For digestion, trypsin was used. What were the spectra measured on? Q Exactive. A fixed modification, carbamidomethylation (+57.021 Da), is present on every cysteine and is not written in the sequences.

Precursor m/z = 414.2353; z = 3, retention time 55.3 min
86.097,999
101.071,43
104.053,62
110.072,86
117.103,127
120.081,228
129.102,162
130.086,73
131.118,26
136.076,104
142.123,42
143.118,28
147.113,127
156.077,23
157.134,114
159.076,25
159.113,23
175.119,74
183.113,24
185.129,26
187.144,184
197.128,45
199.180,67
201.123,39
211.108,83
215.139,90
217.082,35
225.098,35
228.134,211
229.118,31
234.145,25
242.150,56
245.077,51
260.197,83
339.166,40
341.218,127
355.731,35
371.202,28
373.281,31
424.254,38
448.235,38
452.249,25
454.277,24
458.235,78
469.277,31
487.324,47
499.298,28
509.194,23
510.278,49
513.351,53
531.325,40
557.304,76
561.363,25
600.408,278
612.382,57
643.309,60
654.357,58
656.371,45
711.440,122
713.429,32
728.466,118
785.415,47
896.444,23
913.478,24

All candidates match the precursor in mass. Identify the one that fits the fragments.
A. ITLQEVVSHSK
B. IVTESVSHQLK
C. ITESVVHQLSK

A fits best. Per candidate, the matched b and y ions number 9 for A, 2 for B and 3 for C.

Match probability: 99%
Peaks accounted for: 86.097 Imm-L/I, 101.071 Imm-Q, 110.072 Imm-H, 129.102 y1-H2O, 130.086 y1-NH3, 147.113 y1, 187.144 a2, 197.128 b2-H2O, 215.139 b2, 234.145 y2, 371.202 y3, 448.235 y8-H2O++, 458.235 y4, 557.304 y5, 656.371 y6, 785.415 y7, 896.444 y8-NH3, 913.478 y8